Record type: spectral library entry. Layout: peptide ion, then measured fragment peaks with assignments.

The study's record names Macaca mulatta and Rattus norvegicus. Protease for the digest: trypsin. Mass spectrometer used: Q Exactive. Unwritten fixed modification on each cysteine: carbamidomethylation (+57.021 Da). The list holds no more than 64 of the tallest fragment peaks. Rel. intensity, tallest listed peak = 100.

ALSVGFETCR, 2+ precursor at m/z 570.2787
(84.045,26.1) "Imm-E-H2O"; (84.081,44.3); (86.097,100.0) "Imm-L/I"; (87.056,10.3); (101.071,10.2); (102.055,25.4) "Imm-E"; (105.037,8.3); (110.071,27.7);
(115.086,6.8); (120.081,18.1) "Imm-F"; (122.857,5.3); (127.050,5.8); (129.102,64.8); (130.086,20.2); (136.061,60.0); (136.075,32.1);
(137.008,21.5); (143.081,11.9); (143.118,5.7); (147.112,25.1); (157.133,75.8) "a2"; (159.092,6.6); (159.113,34.0) "int SV-CO"; (175.118,22.5) "y1";
(185.128,37.0) "b2"; (187.108,5.9) "int SV"; (191.084,7.3); (197.080,28.0); (201.122,7.5) "int LS"; (212.101,10.5); (226.117,7.6); (240.133,6.7);
(254.148,45.3) "b3-H2O"; (272.161,7.8) "b3"; (277.047,6.1); (312.049,8.5); (320.090,9.6); (338.098,6.1); (338.181,20.1); (436.196,11.5) "y3";
(492.282,6.8); (565.238,20.7) "y4"; (712.298,10.3) "y5"; (769.326,96.4) "y6"; (869.401,6.6); (955.427,49.3) "y8"
Est. probability: 99%

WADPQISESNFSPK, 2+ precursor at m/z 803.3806
(120.081,9.1) "Imm-F"; (126.055,25.8); (129.102,51.6) "y1-H2O"; (130.065,32.7); (130.086,4.8) "y1-NH3"; (132.080,7.5); (137.009,6.3); (138.055,28.9);
(147.112,18.1) "y1"; (158.095,6.5); (159.091,51.6) "Imm-W"; (168.066,5.4); (170.060,9.8); (175.118,8.1); (185.092,9.5) "int SP"; (185.107,5.1);
(186.123,10.6); (198.123,5.9) "int PQ-CO"; (204.085,17.7); (225.133,5.5); (226.118,76.3) "int PQ"; (226.154,16.9) "y2-H2O"; (230.128,23.7) "a2"; (244.164,32.6) "y2";
(316.113,20.6); (331.196,20.7) "y3"; (338.113,21.2); (339.203,17.0) "int PQI"; (341.145,20.9) "int DPQ"; (356.123,40.4); (361.187,5.5); (373.149,24.4) "b3";
(387.147,5.3); (394.210,5.1); (592.311,7.3) "y5"; (598.268,7.0); (617.308,19.8) "y11++"; (642.353,5.7); (652.253,6.8); (679.338,26.1) "y6";
(743.401,28.2); (808.390,9.2); (859.433,21.8); (895.409,100.0) "y8"; (929.470,26.2); (930.468,26.8); (1008.495,57.7) "y9"; (1028.540,23.1);
(1029.533,45.5); (1127.611,7.2); (1128.598,18.1); (1136.562,17.1) "y10"; (1214.643,7.3); (1215.632,24.8); (1233.609,71.5) "y11"; (1348.633,19.0) "y12";
(1419.717,10.3); (1420.719,19.8)
Est. probability: 99%

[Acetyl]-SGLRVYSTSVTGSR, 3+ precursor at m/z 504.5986
(110.071,37.1); (115.086,6.5); (120.081,25.2); (129.102,96.8); (130.086,19.6); (131.081,15.7); (136.061,53.0); (136.075,77.1) "Imm-Y";
(137.009,6.3); (143.081,5.5); (145.060,5.4); (147.112,20.3); (159.075,15.6) "a2"; (159.112,6.2); (171.075,4.9); (175.118,33.6) "y1";
(181.096,7.8); (183.112,7.0); (185.164,27.2); (199.070,14.1); (201.122,20.7); (209.091,15.4); (226.053,7.0); (240.097,5.7);
(240.133,5.0); (241.141,6.8); (244.128,5.2); (260.195,5.1); (275.124,6.4); (286.055,90.4); (288.201,37.3); (299.060,7.3);
(300.059,5.4); (312.047,7.4); (319.173,25.4) "y3"; (321.107,12.7); (322.103,6.8); (357.146,7.4); (359.153,7.2); (406.079,23.7);
(417.242,8.2); (420.218,71.3) "y4"; (420.274,5.9); (428.983,5.8); (456.251,6.3) "b4"; (488.282,47.5); (508.164,5.7); (519.287,25.3) "y5";
(555.321,19.1) "b5"; (559.314,37.8); (588.224,7.6); (606.316,27.3) "y6"; (636.250,5.5); (646.348,100.0); (718.383,21.4) "b6"; (733.275,13.6);
(751.287,23.5); (787.397,13.2) "b7-H2O"; (794.399,7.1) "y8"; (805.411,15.9) "b7"; (878.468,5.3); (888.448,7.8) "b8-H2O"; (975.478,5.5) "b9-H2O"; (993.486,6.5) "b9"
Est. probability: 99%